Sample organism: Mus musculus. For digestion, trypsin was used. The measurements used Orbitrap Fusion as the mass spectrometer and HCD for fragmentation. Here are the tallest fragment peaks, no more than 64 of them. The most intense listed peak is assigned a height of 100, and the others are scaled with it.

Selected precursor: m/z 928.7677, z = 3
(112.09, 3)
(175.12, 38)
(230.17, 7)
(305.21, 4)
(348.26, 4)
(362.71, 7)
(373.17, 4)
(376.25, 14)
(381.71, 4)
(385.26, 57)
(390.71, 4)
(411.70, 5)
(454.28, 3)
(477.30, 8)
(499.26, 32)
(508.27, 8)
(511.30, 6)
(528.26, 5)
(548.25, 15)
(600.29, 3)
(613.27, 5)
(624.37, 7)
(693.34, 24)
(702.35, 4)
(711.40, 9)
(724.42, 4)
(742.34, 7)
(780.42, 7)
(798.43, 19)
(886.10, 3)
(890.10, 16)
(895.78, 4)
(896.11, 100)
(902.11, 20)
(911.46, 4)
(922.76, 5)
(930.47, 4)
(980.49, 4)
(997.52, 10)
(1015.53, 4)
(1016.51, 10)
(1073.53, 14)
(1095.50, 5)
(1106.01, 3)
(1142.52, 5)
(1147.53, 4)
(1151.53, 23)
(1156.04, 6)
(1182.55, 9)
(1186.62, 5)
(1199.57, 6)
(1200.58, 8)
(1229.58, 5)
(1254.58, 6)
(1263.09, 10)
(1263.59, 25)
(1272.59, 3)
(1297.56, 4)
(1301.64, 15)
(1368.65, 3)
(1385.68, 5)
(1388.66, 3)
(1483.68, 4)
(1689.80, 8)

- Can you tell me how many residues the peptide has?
  A total of 24 residues.

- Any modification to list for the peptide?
  Yes. What should be reported: a TMTpro tag on the N-terminus and phosphorylation on S21.

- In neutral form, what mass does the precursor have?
  The neutral mass is 2783.281 Da, from (m/z − 1.00728) × 3.

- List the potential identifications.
  1. (tmtpro)-ATFSSMSGLDSVSDSGEGRGS(ph)PLR, near certain, 99%

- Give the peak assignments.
  896.11 parent-H3PO4+++, 385.26 y3, 175.12 y1, 499.26 y10-H3PO4++, 693.34 y14-H3PO4++, 1151.53 b21-H3PO4++, 798.43 b5, 548.25 y10++, 1301.64 b10, 1073.53 b8, 376.25 b1, 997.52 y10-H3PO4, 1016.51 b7, 711.40 b4, 1689.80 b14, 477.30 b2, 1200.58 y12-H3PO4 13C, 624.37 b3, 780.42 b5-H2O, 742.34 y14++, 362.71 y7-H3PO4++, 1199.57 y12-H3PO4, 511.30 y5-H3PO4, 1156.04 y23-H3PO4++, 1385.68 y14-H3PO4, 1095.50 y10, 922.76 parent-H2O+++, 1186.62 b9, 411.70 y7++, 724.42 y7-H3PO4, 373.17 internal-SGLD, 305.21 tag ion, 348.26 a1, 911.46 b6-H2O, 1297.56 y12, 112.09 immonium R-NH3, 1388.66 b11, 454.28 y4-H3PO4, 600.29 y12-H3PO4++

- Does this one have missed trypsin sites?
  1, after R19.

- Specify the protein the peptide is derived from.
  LIM domain only 7 (Lmo7, A0AAQ4VMW3), residues 1000 to 1023.

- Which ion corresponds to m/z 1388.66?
  The peak at m/z 1388.66 is assigned to b11, which represents the first 11 residues (ATFSSMSGLDS), charge 1+.

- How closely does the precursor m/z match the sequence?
  The theoretical value, m/z 928.7659, yields a relative error of +2.0 ppm.